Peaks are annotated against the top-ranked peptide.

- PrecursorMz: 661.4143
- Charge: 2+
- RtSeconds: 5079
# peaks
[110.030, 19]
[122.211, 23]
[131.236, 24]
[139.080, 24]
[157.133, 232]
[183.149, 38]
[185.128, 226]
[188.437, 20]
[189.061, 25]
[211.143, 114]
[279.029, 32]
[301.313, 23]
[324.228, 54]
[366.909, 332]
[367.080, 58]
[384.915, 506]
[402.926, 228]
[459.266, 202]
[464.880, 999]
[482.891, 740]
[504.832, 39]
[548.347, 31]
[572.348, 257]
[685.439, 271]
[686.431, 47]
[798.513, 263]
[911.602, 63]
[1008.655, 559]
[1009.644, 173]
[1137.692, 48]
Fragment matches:
y4: 459.266
y5 +L: 572.348
y6 +L: 685.439
y7 +L: 798.513
y8 +L: 911.602
y9 +P: 1008.655
y9++: 504.832
y10 +E: 1137.692
b2 +AL: 185.128
a2: 157.133
PLL internal: 324.228
ID: ALEPLLLLGQVR [99%]
Calculated monoisotopic mass: 1320.8129 Da | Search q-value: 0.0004 | Neutral mass: 1320.814 Da

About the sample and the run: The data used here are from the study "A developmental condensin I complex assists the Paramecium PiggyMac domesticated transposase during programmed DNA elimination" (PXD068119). Sample organism: Paramecium tetraurelia. The study asks how the Paramecium PiggyMac (Pgm) domesticated transposase and its PgmL partners are targeted during programmed DNA elimination. Proximity labelling proteomes of Pgm and PgmL4a revealed condensin I subunits, and immunoprecipitations of a developmental condensin tested its physical links to the cleavage machinery. Enzymatic digestion was performed using trypsin. The mass spectrometer was timsTOF Pro 2.